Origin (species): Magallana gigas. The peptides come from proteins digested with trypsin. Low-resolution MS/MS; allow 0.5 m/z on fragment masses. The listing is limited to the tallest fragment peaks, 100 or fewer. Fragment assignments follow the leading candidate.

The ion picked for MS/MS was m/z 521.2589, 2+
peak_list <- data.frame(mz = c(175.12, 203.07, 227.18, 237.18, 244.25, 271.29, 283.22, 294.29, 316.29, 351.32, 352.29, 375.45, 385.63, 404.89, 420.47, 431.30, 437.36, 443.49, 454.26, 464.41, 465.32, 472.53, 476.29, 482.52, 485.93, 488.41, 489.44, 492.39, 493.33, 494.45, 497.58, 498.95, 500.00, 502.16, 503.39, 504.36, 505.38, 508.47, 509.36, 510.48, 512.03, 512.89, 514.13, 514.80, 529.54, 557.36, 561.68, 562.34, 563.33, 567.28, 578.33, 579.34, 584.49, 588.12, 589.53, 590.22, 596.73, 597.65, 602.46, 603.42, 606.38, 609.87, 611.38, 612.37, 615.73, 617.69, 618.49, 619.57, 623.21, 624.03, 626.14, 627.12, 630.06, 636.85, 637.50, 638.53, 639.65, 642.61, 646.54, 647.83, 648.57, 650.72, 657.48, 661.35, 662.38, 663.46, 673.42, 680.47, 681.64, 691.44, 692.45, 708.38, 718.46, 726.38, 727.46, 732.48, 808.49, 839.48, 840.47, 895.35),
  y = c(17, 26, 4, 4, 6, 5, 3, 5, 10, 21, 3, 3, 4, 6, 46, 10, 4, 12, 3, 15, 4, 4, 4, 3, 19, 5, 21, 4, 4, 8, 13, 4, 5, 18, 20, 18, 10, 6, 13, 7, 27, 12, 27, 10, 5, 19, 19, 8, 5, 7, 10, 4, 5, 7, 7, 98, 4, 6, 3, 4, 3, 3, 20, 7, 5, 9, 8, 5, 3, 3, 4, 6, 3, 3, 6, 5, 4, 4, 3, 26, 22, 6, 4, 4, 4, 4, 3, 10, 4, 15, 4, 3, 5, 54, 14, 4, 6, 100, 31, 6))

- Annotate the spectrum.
  y2 at 294.29 | y3 at 351.32 | y4 at 464.41 | y5 at 611.38 | y6 at 726.38 | y7 at 839.48 | y7++ at 420.47 | y8++ at 485.93 | b2 at 203.07 | b3 at 316.29 | b4 at 431.30 | b5 at 578.33 | b6 at 691.44 | y6-H2O at 708.38 | b6-H2O at 673.42 | a2 at 175.12 | y3 isotope at 352.29 | y4 isotope at 465.32 | b5 isotope at 579.34 | y5 isotope at 612.37 | b6 isotope at 692.45 | y6 isotope at 727.46 | y7 isotope at 840.47

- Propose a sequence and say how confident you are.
  AMLDFIGM[+15.9949]K
Reliability: 0.99

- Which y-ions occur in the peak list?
  y2, y3, y4, y5, y6, y7 and y8.

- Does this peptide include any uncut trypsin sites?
  Zero.

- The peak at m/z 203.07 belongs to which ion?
  The signal at m/z 203.07 corresponds to b2, namely the first 2 residues (AM), charge 1+.